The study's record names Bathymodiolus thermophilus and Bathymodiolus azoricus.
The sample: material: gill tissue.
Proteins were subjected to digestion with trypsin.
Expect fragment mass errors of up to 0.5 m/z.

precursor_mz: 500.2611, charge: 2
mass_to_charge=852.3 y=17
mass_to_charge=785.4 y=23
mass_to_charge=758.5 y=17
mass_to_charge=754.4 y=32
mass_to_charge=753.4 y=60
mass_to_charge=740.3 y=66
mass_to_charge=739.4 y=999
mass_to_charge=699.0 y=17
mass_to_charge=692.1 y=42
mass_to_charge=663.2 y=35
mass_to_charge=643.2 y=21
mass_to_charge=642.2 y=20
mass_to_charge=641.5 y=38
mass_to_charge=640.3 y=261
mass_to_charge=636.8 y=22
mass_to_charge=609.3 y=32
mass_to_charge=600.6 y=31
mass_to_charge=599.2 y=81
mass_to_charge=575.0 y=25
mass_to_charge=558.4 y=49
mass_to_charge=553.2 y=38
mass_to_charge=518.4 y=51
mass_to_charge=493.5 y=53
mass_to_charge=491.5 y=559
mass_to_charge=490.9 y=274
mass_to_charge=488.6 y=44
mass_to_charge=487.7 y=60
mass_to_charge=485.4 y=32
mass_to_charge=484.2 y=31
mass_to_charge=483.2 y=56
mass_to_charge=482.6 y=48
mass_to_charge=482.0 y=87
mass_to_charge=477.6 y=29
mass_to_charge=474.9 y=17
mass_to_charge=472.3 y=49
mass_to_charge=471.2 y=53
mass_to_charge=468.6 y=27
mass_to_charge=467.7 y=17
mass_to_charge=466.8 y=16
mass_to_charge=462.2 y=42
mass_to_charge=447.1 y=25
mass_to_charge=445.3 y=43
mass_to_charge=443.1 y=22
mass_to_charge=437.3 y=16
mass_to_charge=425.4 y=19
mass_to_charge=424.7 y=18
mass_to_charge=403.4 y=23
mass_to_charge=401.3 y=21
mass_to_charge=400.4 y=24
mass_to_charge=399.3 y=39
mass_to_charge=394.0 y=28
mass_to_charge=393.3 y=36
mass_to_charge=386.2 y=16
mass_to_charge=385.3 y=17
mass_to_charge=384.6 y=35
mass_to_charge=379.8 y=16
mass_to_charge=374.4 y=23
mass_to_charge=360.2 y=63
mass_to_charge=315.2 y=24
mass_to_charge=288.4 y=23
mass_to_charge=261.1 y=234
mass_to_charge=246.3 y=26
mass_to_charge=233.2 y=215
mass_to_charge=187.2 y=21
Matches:
1) FIVSAGYDK: 99%
Modified residues: none
Molecular formula: C47H70N10O14
Calculated monoisotopic mass: 998.5073 Da
Error: +0.3 ppm
Share of listed intensity explained: 58%
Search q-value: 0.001
Observed mass: 998.508 Da
Order taken from the database: F1-I2, G6-K9
Peak identities:
y4 482.0
y5 +A 553.2
y6 +S 640.3
y7 +V 739.4
b2 +FI 261.1
b3 +V 360.2
b4 +S 447.1
b5 +A 518.4
a2 233.2
precursor-H2O++ 491.5
y7 13C 740.3